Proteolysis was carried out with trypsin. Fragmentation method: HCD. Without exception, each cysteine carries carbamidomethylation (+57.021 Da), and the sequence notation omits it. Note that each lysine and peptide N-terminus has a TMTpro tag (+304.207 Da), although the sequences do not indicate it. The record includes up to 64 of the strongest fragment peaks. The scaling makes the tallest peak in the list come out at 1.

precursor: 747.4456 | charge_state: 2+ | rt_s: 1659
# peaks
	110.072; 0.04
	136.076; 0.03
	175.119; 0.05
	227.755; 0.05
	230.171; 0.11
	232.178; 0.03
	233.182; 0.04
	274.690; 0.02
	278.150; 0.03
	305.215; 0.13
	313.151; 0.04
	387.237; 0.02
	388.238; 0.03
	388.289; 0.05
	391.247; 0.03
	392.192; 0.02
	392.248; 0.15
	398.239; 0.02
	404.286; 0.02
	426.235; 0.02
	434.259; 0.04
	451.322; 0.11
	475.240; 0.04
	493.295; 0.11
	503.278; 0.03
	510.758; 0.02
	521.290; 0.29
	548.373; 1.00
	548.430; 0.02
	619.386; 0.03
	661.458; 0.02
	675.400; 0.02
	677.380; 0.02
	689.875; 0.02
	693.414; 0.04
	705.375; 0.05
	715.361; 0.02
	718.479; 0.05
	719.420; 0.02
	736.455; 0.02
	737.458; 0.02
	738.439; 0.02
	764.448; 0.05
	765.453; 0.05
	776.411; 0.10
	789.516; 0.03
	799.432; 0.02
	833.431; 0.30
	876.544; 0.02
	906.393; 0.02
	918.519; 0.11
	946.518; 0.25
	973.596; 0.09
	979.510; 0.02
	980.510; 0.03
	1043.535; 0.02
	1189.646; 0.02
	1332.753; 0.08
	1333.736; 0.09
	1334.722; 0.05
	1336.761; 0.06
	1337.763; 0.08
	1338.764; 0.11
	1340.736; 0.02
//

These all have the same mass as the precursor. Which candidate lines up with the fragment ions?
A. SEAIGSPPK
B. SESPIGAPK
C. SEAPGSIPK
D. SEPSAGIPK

The peptide is SEPSAGIPK (D). The b and y ion matches total 6 for A, 8 for B, 8 for C and 13 for D.

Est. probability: 99%
Peaks accounted for: y1 451.322; y2 548.373; y3 661.458; y4 718.479; y5 789.516; y6 876.544; y7 973.596; b1 392.248; b2 521.290; b4 705.375; b5 776.411; b6 833.431; b7 946.518; b2-H2O 503.278; a2 493.295; a4 677.380; a7 918.519; prec-H2O^2 738.439; internal PSAG 313.151; internal PSAGI 426.235; cleaved tag 305.215